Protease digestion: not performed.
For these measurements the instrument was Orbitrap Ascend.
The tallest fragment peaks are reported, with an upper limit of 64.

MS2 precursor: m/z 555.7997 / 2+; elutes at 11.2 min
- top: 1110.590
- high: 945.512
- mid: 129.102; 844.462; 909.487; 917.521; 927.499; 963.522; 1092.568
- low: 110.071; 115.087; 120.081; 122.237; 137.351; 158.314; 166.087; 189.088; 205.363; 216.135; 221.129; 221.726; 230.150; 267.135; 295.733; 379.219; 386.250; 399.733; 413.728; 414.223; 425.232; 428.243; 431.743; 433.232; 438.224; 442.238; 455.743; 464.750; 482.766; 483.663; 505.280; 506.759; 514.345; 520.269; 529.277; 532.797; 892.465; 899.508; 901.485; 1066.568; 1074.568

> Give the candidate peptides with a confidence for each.
TKRKENSTF (confident, 99%)

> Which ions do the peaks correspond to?
y1 166.087; y2 267.135; y8(2+) 505.280; b2 230.150; b3 386.250; b4 514.345; b6(2+) 379.219; b7 844.462; b8 945.512; b7-H2O(2+) 413.728; b7-NH3(2+) 414.223; b8-H2O 927.499; b8-NH3(2+) 464.750; a8 917.521; p 1110.590; Imm-F 120.081

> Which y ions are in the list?
y1, y2 and y8.

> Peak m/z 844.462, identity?
Ion: b7. m/z: 844.462. Corresponds to the first 7 residues (TKRKENS), charge 1+.